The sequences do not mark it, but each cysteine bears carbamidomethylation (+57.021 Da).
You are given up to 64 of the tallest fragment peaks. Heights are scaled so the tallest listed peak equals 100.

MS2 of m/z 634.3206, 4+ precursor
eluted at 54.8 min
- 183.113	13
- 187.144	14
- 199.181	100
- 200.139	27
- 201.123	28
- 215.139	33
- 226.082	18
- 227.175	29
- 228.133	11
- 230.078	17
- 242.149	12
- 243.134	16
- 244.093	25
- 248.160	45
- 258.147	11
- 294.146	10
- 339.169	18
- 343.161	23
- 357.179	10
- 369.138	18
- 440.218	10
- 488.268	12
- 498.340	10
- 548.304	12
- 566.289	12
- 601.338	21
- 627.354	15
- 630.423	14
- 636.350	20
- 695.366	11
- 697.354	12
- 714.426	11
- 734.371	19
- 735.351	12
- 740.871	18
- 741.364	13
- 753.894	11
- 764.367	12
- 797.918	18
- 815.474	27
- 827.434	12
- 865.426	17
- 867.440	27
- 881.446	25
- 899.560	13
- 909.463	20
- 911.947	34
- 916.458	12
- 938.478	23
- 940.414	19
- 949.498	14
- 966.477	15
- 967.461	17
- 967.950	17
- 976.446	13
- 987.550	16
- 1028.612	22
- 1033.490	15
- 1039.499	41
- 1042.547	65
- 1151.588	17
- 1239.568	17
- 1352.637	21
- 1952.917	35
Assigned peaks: y2 +TK 248.160; y5 +KGD 548.304; y7 +GE 734.371; y8 +F 881.446; y11 +DEN 1239.568; y12 +L 1352.637; y13^2+ +K 740.871; y16^2+ +NDI 911.947; b2 +II 227.175; b14^2+ 827.434; y17-H2O^2+ 967.461; y17-NH3^2+ 967.950; b6-NH3 695.366; b12-NH3^2+ 697.354; a2 199.181; int(IEN-H2O) 339.169; int(NDI) 343.161; int(IEN) 357.179
Possible peptides:
1) IIENLENDIKLDENFGEKGDTK, high, 90%
Mods: none | Calculated mass: 2533.2548 Da | Bond coverage: 9 of 21 | From protein: Ubiquitin carboxyl-terminal hydrolase (CAALFM_C106390WA, A0A1D8PDR9) | Protein positions: 150-171 | Protein's organism: Candida albicans | Order taken from the database: E3-E6, N7-I9, D12-N14, G16-E17, K18-D20, T21-K22

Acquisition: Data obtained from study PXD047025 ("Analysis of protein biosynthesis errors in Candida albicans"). The sample originates from Candida albicans. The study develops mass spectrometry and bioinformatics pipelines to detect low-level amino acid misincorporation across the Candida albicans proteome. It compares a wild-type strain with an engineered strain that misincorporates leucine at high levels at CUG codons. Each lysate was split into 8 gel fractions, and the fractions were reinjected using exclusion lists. The sample: strain: T0; genotype: wild type; material: cells; medium: YPD; time: exponential phase (OD 1.0-1.5). Cleaved with trypsin. The instrument used was Q Exactive.